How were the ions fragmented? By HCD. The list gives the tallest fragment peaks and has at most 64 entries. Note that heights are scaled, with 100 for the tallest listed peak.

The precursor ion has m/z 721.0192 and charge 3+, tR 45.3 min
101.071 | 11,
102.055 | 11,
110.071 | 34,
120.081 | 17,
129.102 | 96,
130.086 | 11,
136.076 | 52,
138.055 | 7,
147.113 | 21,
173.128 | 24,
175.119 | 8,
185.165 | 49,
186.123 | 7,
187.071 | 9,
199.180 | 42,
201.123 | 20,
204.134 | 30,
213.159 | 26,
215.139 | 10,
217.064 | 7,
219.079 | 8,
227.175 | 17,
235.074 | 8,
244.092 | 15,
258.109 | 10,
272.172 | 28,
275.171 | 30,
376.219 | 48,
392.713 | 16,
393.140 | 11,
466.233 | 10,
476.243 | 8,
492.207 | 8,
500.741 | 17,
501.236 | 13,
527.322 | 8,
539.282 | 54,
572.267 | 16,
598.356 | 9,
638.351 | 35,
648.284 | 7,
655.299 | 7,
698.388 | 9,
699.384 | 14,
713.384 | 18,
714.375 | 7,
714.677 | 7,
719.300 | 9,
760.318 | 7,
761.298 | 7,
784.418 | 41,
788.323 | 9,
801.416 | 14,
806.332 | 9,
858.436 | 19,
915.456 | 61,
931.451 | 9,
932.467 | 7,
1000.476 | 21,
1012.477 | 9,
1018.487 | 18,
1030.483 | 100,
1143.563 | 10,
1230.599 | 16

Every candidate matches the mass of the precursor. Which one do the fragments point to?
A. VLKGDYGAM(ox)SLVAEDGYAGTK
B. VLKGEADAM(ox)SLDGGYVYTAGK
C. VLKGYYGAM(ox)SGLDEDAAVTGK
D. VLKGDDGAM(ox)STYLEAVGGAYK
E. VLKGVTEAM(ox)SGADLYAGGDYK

B.

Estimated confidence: 99%
Peak labels: 1030.48: y10, 129.10: y1-H2O, 915.46: y9, 539.28: y5, 136.08: immonium Y, 185.17: a2, 376.22: y4, 784.42: b8, 638.35: y6, 275.17: y3, 204.13: y2, 213.16: b2, 173.13: int. SL-CO, 1000.48: b10-H2O, 147.11: y1, 201.12: int. SL, 858.44: y8, 713.38: b7, 1018.49: b10, 500.74: b10-H2O++, 392.71: b8++, 1230.60: y12, 801.42: y7, 501.24: b10-NH3++, 130.09: y1-NH3, 393.14: int. DGGY, 102.06: immonium E, 1143.56: y11, 466.23: b9++, 258.11: int. GEA, 1012.48: y10-H2O, 931.45: b9, 598.36: b6, 187.07: int. GE, 527.32: b5, 219.08: int. AM(ox), 235.07: int. M(ox)S, 217.06: int. M(ox)S-H2O, 186.12: y2-H2O